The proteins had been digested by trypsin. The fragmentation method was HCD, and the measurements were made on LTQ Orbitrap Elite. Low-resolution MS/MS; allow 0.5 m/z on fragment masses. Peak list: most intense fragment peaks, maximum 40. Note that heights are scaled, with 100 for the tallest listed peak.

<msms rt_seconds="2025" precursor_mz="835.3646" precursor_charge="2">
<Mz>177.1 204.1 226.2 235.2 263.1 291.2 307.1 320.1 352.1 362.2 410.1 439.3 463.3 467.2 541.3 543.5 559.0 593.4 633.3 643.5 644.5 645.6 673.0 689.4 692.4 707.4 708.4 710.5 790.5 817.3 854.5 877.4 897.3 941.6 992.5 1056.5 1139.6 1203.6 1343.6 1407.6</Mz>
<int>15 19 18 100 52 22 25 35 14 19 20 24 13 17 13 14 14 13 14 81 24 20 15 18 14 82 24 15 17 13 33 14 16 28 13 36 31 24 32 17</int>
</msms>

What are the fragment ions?
235.2 a2, 707.4 y7, 263.1 b2, 1056.5 y10, 320.1 b3, 854.5 y8, 941.6 y9, 708.4 y7 iso1, 439.3 a4, 1203.6 y11, 291.2 y3, 362.2 y4, 204.1 y2, 689.4 y7-H2O, 1407.6 y13, 467.2 b4, 593.4 y6-NH3 or y11-H2O(2+), 463.3 y5

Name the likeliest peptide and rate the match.
* YVGFM[Oxidation]DSFPM[Oxidation]TASGK [99%]

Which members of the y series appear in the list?
y2, y3, y4, y5, y7, y8, y9, y10, y11 and y13.